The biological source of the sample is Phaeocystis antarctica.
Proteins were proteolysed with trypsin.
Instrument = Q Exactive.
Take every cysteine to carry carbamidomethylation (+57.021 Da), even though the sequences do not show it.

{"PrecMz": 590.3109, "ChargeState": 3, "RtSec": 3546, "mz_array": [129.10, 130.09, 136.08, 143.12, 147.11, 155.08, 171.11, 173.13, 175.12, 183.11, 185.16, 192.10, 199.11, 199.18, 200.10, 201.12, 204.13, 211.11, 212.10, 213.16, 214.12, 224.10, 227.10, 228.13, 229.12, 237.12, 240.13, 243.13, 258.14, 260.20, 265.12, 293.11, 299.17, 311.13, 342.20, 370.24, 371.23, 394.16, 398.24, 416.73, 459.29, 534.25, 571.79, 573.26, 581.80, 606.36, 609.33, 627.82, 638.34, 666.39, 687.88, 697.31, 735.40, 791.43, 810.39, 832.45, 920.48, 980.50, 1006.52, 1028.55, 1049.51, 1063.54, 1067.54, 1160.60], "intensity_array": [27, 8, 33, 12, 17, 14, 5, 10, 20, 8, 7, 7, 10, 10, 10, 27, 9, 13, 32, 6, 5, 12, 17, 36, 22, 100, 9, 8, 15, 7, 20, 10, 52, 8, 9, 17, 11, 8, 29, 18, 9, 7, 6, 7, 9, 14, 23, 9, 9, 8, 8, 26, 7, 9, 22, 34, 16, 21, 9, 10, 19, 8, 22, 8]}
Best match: VQAVPNPGSSPEFAQLK
Certainty: very high, 99%
Mods: none
Chemical formula: C79H125N21O25
Theoretical neutral mass: 1767.9155 Da
Explained intensity: 36%
Cleavages seen: 12 of 16
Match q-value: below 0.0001
Protein match: Chloroplast light harvesting protein (PANT1444_LOCUS8751, A0A7S0EKQ4)
Protein positions: 41-57
Species: Phaeocystis antarctica
Fragment matches: [(129.10, "y1-H2O+"), (130.09, "y1-NH3+"), (147.11, "y1+"), (211.11, "b2-NH3+"), (228.13, "b2+"), (260.20, "y2+"), (299.17, "b3+"), (370.24, "y3-H2O+"), (371.23, "y3-NH3+"), (398.24, "b4+"), (416.73, "y7++"), (459.29, "y4+"), (571.79, "y11-H2O++"), (573.26, "int(PEFAQ)"), (606.36, "y5+"), (609.33, "b6+"), (735.40, "y6+"), (832.45, "y7+"), (1006.52, "y9+"), (1063.54, "y10+"), (1160.60, "y11+")]